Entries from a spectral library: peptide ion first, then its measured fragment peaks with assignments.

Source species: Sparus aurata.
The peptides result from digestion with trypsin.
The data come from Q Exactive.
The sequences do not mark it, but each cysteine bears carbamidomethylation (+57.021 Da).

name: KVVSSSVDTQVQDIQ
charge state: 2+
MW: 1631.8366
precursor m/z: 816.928
Ion m/z;relative abundance %;Annotation
120.080;18;
129.102;46;
130.049;32;y1-NH3
130.085;18;
136.075;15;
143.117;14;
147.076;79;y1
147.112;29;
171.111;15;
175.118;21;
199.180;17;
218.149;14;
221.127;70;
244.091;38;
249.122;33;
260.159;27;y2
327.237;32;b3
343.159;25;VQD internal
355.232;15;
357.175;18;y3-H2O
378.128;14;
462.255;17;
478.264;22;
479.176;45;
550.249;15;
578.309;18;
687.401;19;b7
693.335;16;
716.401;27;
752.394;26;
785.828;15;
802.429;25;b8
928.481;35;
985.502;92;
1031.533;42;b10
1056.538;100;
1130.600;23;b11
1155.607;19;
1373.685;25;b13
1385.654;16;
Assignment confidence: near certain

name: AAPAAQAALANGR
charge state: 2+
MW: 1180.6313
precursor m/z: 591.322
Ion m/z;relative abundance %;Annotation
84.081;40;
86.097;46;immonium L/I
92.655;19;
101.071;17;immonium Q
115.087;28;a2
129.102;32;
130.086;18;
136.075;26;
141.102;58;AP-CO internal
143.081;21;b2
147.112;15;
169.097;95;AP internal
175.119;18;y1
187.086;18;
187.144;15;
189.087;14;
200.103;21;AQ internal
217.081;17;
230.128;15;
240.134;80;b3
257.160;20;
284.160;19;
311.171;32;b4
346.183;17;y3
368.192;33;PAAQ internal
382.207;13;b5
417.220;40;y4
439.229;14;PAAQA internal
467.174;15;
510.266;20;b6
520.285;65;y11 2+
527.291;26;
530.304;51;y5
601.341;95;y6
672.377;100;y7
780.300;14;
783.410;15;y8-NH3
800.434;59;y8
871.472;80;y9
942.508;44;y10
Assignment confidence: near certain

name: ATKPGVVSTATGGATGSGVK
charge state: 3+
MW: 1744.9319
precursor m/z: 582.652
Ion m/z;relative abundance %;Annotation
129.102;100;y1-H2O
130.086;9;y1-NH3
131.081;6;TG-CO internal
136.075;10;
145.097;13;a2
147.112;19;y1
155.081;13;b2-H2O
159.076;9;TG internal
171.076;9;
173.091;17;b2
173.128;7;
175.118;10;
201.123;7;
216.097;6;TGG internal
226.154;6;KP internal
230.149;7;TK internal
254.149;20;PGV internal
303.201;8;y3
325.222;9;
353.217;13;PGVV internal
403.230;7;
447.254;14;y5
518.308;8;
548.302;24;y6
554.328;19;b6
567.286;12;
619.339;10;y7
653.396;8;b7
676.359;31;y8
714.377;6;y17-H2O 2+
722.418;6;b8-H2O
727.317;6;
733.381;67;y9
740.430;8;b8
823.466;7;b9-H2O
834.428;40;y10
887.456;7;y11-H2O
905.466;10;y11
912.513;5;b10
1075.533;7;y13-H2O
Assignment confidence: near certain

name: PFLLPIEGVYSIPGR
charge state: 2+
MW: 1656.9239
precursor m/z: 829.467
Ion m/z;relative abundance %;Annotation
120.081;23;immonium F
129.102;5;
133.043;2;
136.075;9;immonium Y
138.054;3;
147.112;3;
159.091;3;
169.097;4;
173.128;5;SI-CO internal
175.118;6;y1
183.149;8;LP-CO internal
199.180;2;
201.123;4;SI internal
211.143;6;LP internal
217.133;32;a2
229.117;2;
233.164;2;FL-CO internal
238.118;2;
245.128;79;b2
261.159;3;FL internal
312.166;3;y3-NH3
329.192;15;y3
333.187;3;
340.185;3;PIE internal
358.211;85;b3
397.206;2;PIEG internal
443.300;10;a4
471.295;10;b4
496.275;3;PIEGV internal
529.308;3;y5
594.321;3;y11 2+
692.371;6;y6
841.444;2;
848.459;14;y8
933.539;5;
977.502;8;y9
1090.587;4;y10
1187.638;100;y11
1300.723;11;y12
1413.805;6;y13
Assignment confidence: near certain